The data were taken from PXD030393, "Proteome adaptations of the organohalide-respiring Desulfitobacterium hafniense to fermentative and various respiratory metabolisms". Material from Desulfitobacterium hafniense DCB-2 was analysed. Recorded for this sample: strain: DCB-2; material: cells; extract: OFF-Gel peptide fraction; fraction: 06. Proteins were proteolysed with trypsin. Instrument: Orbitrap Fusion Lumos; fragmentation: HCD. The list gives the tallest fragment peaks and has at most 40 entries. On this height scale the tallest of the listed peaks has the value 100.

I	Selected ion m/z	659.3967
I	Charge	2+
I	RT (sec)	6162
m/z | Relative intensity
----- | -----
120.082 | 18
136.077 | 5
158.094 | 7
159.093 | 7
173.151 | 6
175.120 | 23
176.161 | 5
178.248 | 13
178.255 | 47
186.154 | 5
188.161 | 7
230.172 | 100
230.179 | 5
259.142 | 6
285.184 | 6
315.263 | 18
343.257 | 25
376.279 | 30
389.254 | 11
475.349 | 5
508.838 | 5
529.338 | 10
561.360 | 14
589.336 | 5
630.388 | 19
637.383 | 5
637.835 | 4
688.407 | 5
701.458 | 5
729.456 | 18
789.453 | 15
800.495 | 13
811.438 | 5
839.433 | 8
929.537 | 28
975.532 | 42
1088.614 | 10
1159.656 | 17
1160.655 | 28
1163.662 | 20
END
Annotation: {"y1 +R": 175.12, "y3 +LT": 389.25, "y5 +AE": 589.34, "y6 +V": 688.41, "y7 +T": 789.45, "y8 +W": 975.53, "b1 +(+229.16)-I": 343.26, "b2 +W": 529.34, "b3 +T": 630.39, "b4 +V": 729.46, "b5 +A": 800.50, "b6 +E": 929.54, "y1-NH3": 158.09, "y2-NH3": 259.14, "a1": 315.26, "a4": 701.46, "Imm-W": 159.09, "whole tag": 230.17}
Call: (+229.16)-IWTVAELTR
ID confidence: very high
PTMs: a TMT 6/10/11-plex tag on the N-terminus
Elemental formula: C58[13C]4H101N14[15N]O16
Precursor error: +10.1 ppm
Intensity explained: 57%
Bond coverage: 7 of 8
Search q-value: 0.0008
Source protein: Exodeoxyribonuclease 7 large subunit (xseA, Q24V00)
Residues: 7-15
Taxon: Desulfitobacterium hafniense
Neutral mass: 1316.779 Da